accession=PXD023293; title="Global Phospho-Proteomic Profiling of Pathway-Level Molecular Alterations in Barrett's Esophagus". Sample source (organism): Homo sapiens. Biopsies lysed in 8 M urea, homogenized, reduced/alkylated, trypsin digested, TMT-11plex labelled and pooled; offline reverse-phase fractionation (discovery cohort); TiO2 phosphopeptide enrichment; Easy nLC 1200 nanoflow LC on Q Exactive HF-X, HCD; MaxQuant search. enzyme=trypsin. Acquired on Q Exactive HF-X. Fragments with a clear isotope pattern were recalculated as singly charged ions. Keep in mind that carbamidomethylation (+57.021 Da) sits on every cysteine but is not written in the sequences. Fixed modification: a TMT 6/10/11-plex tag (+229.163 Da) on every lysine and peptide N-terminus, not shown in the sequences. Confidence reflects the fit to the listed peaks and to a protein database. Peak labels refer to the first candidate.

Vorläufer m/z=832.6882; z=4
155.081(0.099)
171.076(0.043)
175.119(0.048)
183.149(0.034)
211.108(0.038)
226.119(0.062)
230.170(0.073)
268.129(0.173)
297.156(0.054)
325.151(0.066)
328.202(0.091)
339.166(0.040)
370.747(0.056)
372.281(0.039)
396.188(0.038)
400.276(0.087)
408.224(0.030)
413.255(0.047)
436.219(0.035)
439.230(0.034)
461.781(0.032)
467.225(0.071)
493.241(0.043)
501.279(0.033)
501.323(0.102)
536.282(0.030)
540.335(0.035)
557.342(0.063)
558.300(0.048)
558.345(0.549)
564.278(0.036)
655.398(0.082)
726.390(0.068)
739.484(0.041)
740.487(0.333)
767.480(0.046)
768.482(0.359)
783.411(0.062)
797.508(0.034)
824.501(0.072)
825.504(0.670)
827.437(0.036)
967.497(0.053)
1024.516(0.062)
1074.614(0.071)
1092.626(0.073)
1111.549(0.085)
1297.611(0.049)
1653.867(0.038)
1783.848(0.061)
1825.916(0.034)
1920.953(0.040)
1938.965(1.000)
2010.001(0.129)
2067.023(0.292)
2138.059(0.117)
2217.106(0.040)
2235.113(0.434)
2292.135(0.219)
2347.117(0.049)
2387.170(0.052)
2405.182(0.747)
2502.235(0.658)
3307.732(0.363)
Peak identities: y1 175.119 | int GPA 226.119 | whole tag 230.170 | int GPP(ox) 268.129 | int PAGA 297.156 | int GPP(ox)G 325.151 | int P(ox)GPA 339.166 | a2 372.281 | int P(ox)GPAG 396.188 | b2 400.276 | int PP(ox)GPA 436.219 | int P(ox)GPAGA 467.225 | int PP(ox)GPAG 493.241 | y5 501.279 | b3 501.323 | b4-H2O 540.335 | y6 558.300 | b4 558.345 | b5 655.398 | y8 726.390 | a6 740.487 | b6 768.482 | y9 783.411 | a7 797.508 | b7 825.504 | y11 967.497 | y12 1024.516 | b10-H2O 1074.614 | b10 1092.626 | y13 1111.549 | y15 1297.611
Potential peptides:
#1 GLTGPIGPP(ox)GPAGAP(ox)GDKGESGPSGPAGPTGAR, probability 0.70
#2 none of these, probability 0.30